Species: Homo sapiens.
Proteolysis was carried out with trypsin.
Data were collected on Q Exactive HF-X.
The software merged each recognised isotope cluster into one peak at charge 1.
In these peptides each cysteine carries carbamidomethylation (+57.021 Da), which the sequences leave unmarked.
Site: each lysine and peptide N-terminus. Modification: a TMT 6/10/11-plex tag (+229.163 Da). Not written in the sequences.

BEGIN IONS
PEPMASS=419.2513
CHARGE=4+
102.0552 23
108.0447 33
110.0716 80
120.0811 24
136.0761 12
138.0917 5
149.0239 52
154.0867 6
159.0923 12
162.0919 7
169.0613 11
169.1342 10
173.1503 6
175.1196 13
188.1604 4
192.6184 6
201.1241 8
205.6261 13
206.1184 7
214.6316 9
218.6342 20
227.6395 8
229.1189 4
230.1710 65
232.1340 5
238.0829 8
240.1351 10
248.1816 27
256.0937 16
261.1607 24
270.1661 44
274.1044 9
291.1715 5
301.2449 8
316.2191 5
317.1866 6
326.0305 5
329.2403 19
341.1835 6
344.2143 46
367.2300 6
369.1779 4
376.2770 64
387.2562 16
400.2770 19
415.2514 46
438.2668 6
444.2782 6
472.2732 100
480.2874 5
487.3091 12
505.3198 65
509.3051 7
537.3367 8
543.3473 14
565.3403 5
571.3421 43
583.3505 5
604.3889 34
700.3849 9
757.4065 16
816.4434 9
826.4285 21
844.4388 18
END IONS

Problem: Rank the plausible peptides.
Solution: NAGVEGSLIVEK (confidence 99%)

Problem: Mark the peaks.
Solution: 376.2770 y1; 505.3198 y2; 604.3889 y3; 344.2143 b1; 415.2514 b2; 472.2732 b3; 571.3421 b4; 700.3849 b5; 757.4065 b6; 844.4388 b7; 487.3091 y2-H2O; 826.4285 b7-H2O; 316.2191 a1; 387.2562 a2; 444.2782 a3; 543.3473 a4; 816.4434 a7; 201.1241 internal SL; 229.1189 internal VE; 256.0937 internal EGS-H2O; 274.1044 internal EGS; 102.0552 E immonium; 230.1710 cleaved tag